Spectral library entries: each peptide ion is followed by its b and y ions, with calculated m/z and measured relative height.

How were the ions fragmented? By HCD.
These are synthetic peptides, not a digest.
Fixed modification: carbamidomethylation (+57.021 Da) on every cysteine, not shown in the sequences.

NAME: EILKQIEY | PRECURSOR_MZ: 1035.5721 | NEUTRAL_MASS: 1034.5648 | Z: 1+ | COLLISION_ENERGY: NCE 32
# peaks
182.081 = 20 (y1)
243.134 = 699 (b2)
311.124 = 30 (y2)
356.218 = 240 (b3)
484.313 = 200 (b4)
552.266 = 60 (y4)
612.372 = 999 (b5)
680.361 = 340 (y5)
725.456 = 410 (b6)
793.445 = 100 (y6)
854.498 = 150 (b7)

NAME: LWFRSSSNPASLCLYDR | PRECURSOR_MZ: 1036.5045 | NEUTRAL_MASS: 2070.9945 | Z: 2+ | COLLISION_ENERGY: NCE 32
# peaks
175.119 = 999 (y1)
290.146 = 70 (y2)
300.171 = 260 (b2)
453.209 = 70 (y3)
566.293 = 90 (y4)
603.340 = 150 (b4)
617.304 = 50 (b11++)
726.324 = 130 (y5)
753.862 = 30 (b13++)
777.404 = 30 (b6)
813.389 = 40 (y14++)
839.408 = 70 (y6)
864.436 = 30 (b7)
886.923 = 80 (y15++)
926.440 = 140 (y7)
949.449 = 30 (b16++)
978.479 = 310 (b8)
979.963 = 70 (y16++)
997.477 = 30 (y8)
1094.530 = 490 (y9)
1146.569 = 100 (b10)
1208.573 = 100 (y10)
1233.601 = 90 (b11)
1295.605 = 110 (y11)
1346.685 = 120 (b12)
1382.637 = 150 (y12)
1469.669 = 290 (y13)
1506.716 = 50 (b13)
1619.800 = 40 (b14)
1782.863 = 30 (b15)
1897.890 = 509 (b16)

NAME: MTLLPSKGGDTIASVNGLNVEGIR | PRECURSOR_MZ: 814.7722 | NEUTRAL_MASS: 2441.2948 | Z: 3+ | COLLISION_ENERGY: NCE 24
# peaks
175.119 = 163 (y1)
233.095 = 152 (b2)
288.203 = 33 (y2)
345.224 = 217 (y3)
346.180 = 423 (b3)
459.264 = 413 (b4)
474.267 = 185 (y4)
486.267 = 87 (y9++)
500.760 = 33 (b10++)
551.284 = 76 (b11++)
573.336 = 98 (y5)
579.317 = 33 (y11++)
607.826 = 109 (b12++)
614.836 = 33 (y12++)
643.348 = 109 (b6)
686.861 = 109 (b14++)
687.378 = 391 (y6)
736.395 = 22 (b15++)
793.416 = 33 (b16++)
800.462 = 163 (y7)
821.927 = 141 (b17++)
857.484 = 478 (y8)
935.491 = 33 (b19++)
971.527 = 999 (y9)
985.025 = 152 (b20++)
992.527 = 467 (y20++)
1000.513 = 54 (b10)
1049.069 = 43 (y21++)
1070.595 = 141 (y10)
1101.561 = 195 (b11)
1105.611 = 54 (y22++)
1157.627 = 271 (y11)
1214.645 = 109 (b12)
1228.664 = 195 (y12)
1285.682 = 119 (b13)
1372.714 = 54 (b14)

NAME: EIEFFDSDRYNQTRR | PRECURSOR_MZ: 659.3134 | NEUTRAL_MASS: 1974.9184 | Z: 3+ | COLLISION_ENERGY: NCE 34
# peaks
175.119 = 999 (y1)
243.134 = 320 (b2)
372.177 = 140 (b3)
419.220 = 50 (y6++)
497.270 = 400 (y7++)
598.300 = 250 (y9++)
655.813 = 160 (y10++)
729.348 = 240 (y11++)
802.882 = 280 (y12++)
867.403 = 350 (y13++)

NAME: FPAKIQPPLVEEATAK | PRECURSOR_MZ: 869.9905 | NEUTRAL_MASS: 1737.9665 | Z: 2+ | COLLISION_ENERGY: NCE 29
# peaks
147.113 = 90 (y1)
218.150 = 70 (y2)
245.128 = 140 (b2)
316.166 = 120 (b3)
319.198 = 60 (y3)
390.235 = 40 (y4)
444.261 = 260 (b4)
519.277 = 70 (y5)
557.345 = 310 (b5)
610.856 = 30 (b11++)
648.320 = 60 (y6)
675.377 = 30 (b12++)
685.403 = 420 (b6)
712.411 = 100 (y13++)
747.388 = 30 (y7)
747.930 = 30 (y14++)
761.419 = 20 (b14++)
796.456 = 70 (y15++)
796.938 = 90 (b15++)
957.525 = 90 (y9)
1054.578 = 999 (y10)
1091.661 = 50 (b10)
1182.636 = 180 (y11)
1295.721 = 210 (y12)
1420.783 = 30 (b13)
1423.816 = 30 (y13)
1494.853 = 50 (y14)
1521.831 = 30 (b14)

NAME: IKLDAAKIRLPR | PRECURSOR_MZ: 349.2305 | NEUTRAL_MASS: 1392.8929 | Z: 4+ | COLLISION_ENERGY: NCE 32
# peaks
175.119 = 140 (y1)
242.186 = 20 (b2)
271.182 = 10 (y4++)
272.172 = 50 (y2)
308.875 = 40 (y8+++)
327.724 = 80 (y5++)
347.217 = 20 (y9+++)
384.912 = 20 (y10+++)
385.256 = 60 (y3)
391.772 = 180 (y6++)
427.290 = 230 (y7++)
427.610 = 150 (y11+++)
462.809 = 599 (y8++)
470.297 = 20 (b4)
520.322 = 999 (y9++)
541.357 = 20 (y4)
576.864 = 679 (y10++)

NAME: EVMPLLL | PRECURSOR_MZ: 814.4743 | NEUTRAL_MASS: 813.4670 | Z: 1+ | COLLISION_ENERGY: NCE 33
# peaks
229.118 = 400 (b2)
245.186 = 370 (y2)
358.270 = 60 (y3)
360.159 = 130 (b3)
455.323 = 999 (y4)
457.212 = 170 (b4)
570.296 = 160 (b5)
586.363 = 200 (y5)
683.380 = 90 (b6)

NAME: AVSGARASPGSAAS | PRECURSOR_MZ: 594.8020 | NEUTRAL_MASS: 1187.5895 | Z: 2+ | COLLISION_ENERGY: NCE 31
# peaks
106.050 = 200 (y1)
171.113 = 809 (b2)
177.087 = 589 (y2)
258.145 = 120 (b3)
427.728 = 140 (b10++)
471.244 = 689 (b11++)
489.230 = 490 (y6)
506.762 = 679 (b12++)
542.281 = 260 (b13++)
700.374 = 799 (b8)
854.448 = 180 (b10)
941.480 = 729 (b11)
1012.517 = 999 (b12)
1018.491 = 639 (y12)

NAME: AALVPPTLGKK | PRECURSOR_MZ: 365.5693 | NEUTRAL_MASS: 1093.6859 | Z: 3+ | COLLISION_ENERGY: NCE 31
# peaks
143.081 = 210 (b2)
147.113 = 130 (y1)
256.166 = 160 (b3)
275.208 = 30 (y2)
322.211 = 150 (y6++)
332.229 = 90 (y3)
355.234 = 50 (b4)
370.737 = 999 (y7++)
445.313 = 100 (y4)
546.361 = 120 (y5)
643.414 = 559 (y6)
740.466 = 559 (y7)
839.535 = 10 (y8)